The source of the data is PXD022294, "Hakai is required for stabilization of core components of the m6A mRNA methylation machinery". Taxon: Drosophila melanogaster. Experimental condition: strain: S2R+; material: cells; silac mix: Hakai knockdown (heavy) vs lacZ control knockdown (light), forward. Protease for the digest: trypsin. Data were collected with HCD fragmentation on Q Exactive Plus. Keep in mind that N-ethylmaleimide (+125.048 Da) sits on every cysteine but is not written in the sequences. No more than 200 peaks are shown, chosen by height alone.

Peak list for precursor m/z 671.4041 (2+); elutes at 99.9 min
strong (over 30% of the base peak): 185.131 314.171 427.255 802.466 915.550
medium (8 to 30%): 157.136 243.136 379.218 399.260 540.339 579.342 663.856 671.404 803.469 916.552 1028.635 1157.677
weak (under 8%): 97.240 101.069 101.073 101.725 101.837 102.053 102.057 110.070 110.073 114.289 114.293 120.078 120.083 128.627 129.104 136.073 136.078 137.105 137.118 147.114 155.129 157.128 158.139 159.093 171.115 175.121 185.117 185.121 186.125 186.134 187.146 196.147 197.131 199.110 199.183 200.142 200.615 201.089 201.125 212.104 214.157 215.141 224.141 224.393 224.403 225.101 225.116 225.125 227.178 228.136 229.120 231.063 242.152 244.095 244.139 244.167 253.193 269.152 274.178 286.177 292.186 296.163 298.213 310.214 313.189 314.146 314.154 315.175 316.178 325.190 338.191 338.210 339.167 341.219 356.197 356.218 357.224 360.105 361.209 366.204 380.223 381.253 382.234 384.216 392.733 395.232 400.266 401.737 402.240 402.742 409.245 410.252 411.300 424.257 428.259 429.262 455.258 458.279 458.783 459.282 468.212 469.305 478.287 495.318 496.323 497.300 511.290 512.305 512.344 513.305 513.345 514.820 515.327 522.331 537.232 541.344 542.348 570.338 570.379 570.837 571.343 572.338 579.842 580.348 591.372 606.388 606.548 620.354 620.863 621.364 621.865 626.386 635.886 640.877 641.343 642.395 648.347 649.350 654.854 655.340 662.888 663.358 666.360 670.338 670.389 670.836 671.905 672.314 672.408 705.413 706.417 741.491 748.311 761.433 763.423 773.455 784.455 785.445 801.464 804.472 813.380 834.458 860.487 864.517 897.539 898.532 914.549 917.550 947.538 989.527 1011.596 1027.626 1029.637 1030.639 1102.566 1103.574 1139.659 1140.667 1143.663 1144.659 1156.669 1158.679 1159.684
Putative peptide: ALEILPNLVSHK(+8)
Confidence: near certain
Theoretical neutral mass: 1340.7907 Da; Matched intensity: 78%; Taxon: Drosophila melanogaster
Identified fragments: y7 (802.466) | b3 (314.171) | b4 (427.255) | b2 (185.131) | y8 (915.550) | y7 M+1 (803.469) | a2 (157.136) | y9 (1028.635) | p 2+ (671.404) | y10 (1157.677) | int(LE) (243.136) | y8 M+1 (916.552) | y3 (379.218) | a4 (399.260) | y10 2+ (579.342) | b5 (540.339) | b4 M+1 (428.259) | p 2+ M+1 (671.905) | y7 2+ (401.737) | y10-H2O 2+ (570.338) | int(LEI) (356.218) | a5 (512.344) | y9 M+1 (1029.637) | b3 M+1 (315.175) | y7 M+2 (804.472) | y10 M+1 (1158.679) | int(LE-CO) (215.141) | y10 2+ M+1 (579.842) | y8 2+ (458.279) | int(PNLVSH) (648.347) | y7-H2O (784.455) | b4-H2O (409.245) | b2 M+1 (186.134) | y9 2+ (514.820) | y10-H2O 2+ M+1 (570.837) | y4 (478.287) | y6 (705.413) | y2 (292.186) | y8 M+2 (917.550) | int(LEI-H2O) (338.210) | int(IL-CO) (199.183) | y9 M+2 (1030.639) | y7-NH3 (785.445) | y10-H2O (1139.659) | int(LE-H2O) (225.125) | int(LPN) (325.190) | y1 (155.129) | int(NL-CO) (200.142) | p 2+ M+2 (672.408) | a4 M+1 (400.266) | b5 M+1 (541.344) | int(IL) (227.178) | y7 2+ M+1 (402.240) | y5 (591.372) | y11 2+ (635.886) | y8 2+ M+1 (458.783) | a2 M+1 (158.139) | b4 M+2 (429.262) | y8-H2O (897.539) | int(PNLV) (424.257) | int(LEIL) (469.305) | y8-NH3 (898.532) | y10-H2O M+1 (1140.667) | y10 M+2 (1159.684) | y2-H2O (274.178) | int(LE) M+1 (244.139) | int(NL) (228.136) | a3 (286.177) | b3 M+2 (316.178) | b3-H2O (296.163) | y3 M+1 (380.223) | y7-H2O 2+ (392.733) | y10-H2O 2+ M+2 (571.343) | a5 M+1 (513.345) | int(PNLVS) (511.290) | y7 2+ M+2 (402.742) | int(PNLVSH) M+1 (649.350) | imm. H (110.073) | y1-H2O (137.118) | int(LEI) M+1 (357.224) | y8 2+ M+2 (459.282) | y10 2+ M+2 (580.348) | p-NH3 2+ (662.888) | b5-H2O (522.331) | b5 M+2 (542.348) | y6 M+1 (706.417) | int(PN) (212.104) | b8 (864.517) | y9 2+ M+1 (515.327) | y3-H2O (361.209) | b4-H2O M+1 (410.252)